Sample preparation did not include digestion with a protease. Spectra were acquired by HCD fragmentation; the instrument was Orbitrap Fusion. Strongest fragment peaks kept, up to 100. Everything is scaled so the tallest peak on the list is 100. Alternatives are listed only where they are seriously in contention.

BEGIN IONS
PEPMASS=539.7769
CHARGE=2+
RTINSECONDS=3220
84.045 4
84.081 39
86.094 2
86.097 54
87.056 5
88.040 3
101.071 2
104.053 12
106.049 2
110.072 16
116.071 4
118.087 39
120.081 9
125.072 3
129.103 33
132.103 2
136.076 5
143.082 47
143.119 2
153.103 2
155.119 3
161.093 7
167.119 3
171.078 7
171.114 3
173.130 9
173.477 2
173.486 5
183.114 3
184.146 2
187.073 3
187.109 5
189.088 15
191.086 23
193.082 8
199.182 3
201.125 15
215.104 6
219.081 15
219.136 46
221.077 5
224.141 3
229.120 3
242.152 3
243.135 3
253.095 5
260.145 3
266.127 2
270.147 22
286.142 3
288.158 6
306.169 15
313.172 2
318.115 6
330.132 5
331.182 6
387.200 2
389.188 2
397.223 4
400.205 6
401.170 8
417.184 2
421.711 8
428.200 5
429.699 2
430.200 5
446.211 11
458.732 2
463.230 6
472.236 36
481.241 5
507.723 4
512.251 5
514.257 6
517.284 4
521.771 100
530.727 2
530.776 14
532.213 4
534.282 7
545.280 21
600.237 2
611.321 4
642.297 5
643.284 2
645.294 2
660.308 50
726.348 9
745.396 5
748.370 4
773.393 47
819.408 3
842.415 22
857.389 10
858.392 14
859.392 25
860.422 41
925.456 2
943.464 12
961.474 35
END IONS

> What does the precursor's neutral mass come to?
Neutral mass: 1077.539 Da; formula: (m/z − 1.00728) × 2.

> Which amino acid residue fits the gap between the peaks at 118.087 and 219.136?
The match is threonine (T): gap 101.049, residue mass 101.048.

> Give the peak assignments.
y1 (118.087), y2 (219.136), y3 (306.169), y5 (534.282), b2 (260.145), b3 (331.182), b4 (446.211), b5 (545.280), b6 (660.308), b7 (773.393), b7²⁺ (387.200), b8 (860.422), b9 (961.474), b9²⁺ (481.241), y2-H2O (201.125), y3-H2O (288.158), b3-H2O (313.172), b4-H2O (428.200), b6-H2O (642.297), b6-NH3 (643.284), b8-H2O (842.415), b8-H2O²⁺ (421.711), b9-H2O (943.464), b9-H2O²⁺ (472.236), a5 (517.284), a7 (745.396), parent-H2O²⁺ (530.776), int. ST-CO (161.093), int. ST-H2O (171.078), int. AD (187.073), int. DV-CO (187.109), int. ST (189.088), int. DV (215.104), int. DI (229.120), int. ADV (286.142), int. MAD (318.115), int. DVD (330.132), int. ADVD (401.170), int. MADV (417.184), imm. K-NH3 (84.081), imm. L/I (86.097), imm. D (88.040), imm. M (104.053)

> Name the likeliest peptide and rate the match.
KMADVDISTV
ID confidence: near certain, 99%
Probable second peptide in the scan: SMMDVDHQI (2+), giving y1 (132.103), b2 (219.081), y3 (397.223), y4 (512.251), y5 (611.321), y6 (726.348), y7 (857.389)